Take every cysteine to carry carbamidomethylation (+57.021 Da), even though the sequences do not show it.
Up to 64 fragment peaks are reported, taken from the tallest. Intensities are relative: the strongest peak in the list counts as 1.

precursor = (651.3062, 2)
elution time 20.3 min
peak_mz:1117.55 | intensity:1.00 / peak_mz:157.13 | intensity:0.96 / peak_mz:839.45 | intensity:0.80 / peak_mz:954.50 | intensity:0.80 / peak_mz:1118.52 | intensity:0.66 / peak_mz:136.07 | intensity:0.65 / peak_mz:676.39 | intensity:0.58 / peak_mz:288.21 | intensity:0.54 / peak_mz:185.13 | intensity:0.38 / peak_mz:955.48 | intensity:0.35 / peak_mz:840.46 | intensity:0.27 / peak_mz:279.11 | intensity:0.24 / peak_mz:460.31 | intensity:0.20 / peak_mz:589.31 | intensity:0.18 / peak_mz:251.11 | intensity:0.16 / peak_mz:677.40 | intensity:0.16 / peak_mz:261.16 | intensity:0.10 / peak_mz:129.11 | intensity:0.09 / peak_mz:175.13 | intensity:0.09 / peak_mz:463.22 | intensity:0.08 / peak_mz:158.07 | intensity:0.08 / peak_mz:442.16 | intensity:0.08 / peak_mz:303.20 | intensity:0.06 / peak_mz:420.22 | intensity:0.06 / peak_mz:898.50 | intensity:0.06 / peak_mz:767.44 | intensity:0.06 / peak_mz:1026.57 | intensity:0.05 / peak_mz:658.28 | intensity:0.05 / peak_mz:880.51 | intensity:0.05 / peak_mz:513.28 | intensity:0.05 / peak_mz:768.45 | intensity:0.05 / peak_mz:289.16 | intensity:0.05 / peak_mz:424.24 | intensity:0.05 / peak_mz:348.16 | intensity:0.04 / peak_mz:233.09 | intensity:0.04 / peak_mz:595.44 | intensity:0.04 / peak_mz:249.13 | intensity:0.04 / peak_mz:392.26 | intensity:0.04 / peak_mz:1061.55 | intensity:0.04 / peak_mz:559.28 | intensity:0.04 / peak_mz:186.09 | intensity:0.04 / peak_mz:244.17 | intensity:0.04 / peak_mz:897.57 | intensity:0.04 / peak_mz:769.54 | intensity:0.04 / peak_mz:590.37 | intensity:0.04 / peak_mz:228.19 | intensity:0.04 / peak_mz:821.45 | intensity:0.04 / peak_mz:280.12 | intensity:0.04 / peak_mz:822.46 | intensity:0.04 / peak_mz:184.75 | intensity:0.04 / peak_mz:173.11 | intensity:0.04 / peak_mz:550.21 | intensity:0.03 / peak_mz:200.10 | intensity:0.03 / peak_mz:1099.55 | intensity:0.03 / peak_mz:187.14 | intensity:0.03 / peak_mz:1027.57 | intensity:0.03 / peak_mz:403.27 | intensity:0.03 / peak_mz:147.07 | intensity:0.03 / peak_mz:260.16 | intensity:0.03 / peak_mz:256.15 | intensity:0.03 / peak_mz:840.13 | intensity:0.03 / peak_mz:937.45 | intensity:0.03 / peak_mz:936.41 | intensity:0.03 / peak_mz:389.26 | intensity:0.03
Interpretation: AIYDYSEGDLR, confident, 99%
PTMs: none | Theoretical neutral mass: 1300.5935 Da | Matched intensity: 77% | Cleavages seen: 9 of 10 | From protein: Replication factor C small subunit (Nmar_0240, A9A308) | Location: 189-199 | Species: Nitrosopumilus maritimus | Neutral mass: 1300.598 Da
Ions assigned: y1 175.13; y2 288.21; y3 403.27; y4 460.31; y5 589.31; y6 676.39; y7 839.45; y7²⁺ 420.22; y8 954.50; y9 1117.55; y9²⁺ 559.28; b2 185.13; b3 348.16; b4 463.22; y6-H2O 658.28; y7-H2O 821.45; y8-H2O 936.41; y8-NH3 937.45; a2 157.13; imm. Y 136.07; y5 13C 590.37; y6 13C 677.40; y8 13C 955.48; y9 13C 1118.52

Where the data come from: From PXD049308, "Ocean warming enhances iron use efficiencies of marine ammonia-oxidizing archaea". Sample species: Nitrosopumilus maritimus SCM1. Conditions of this sample: strain: SCM1; material: whole cells; medium: trace metal clean medium with 1 mM ammonia. For digestion, trypsin was used. Data were collected on Orbitrap Fusion. Fragment tolerance: 0.5 m/z.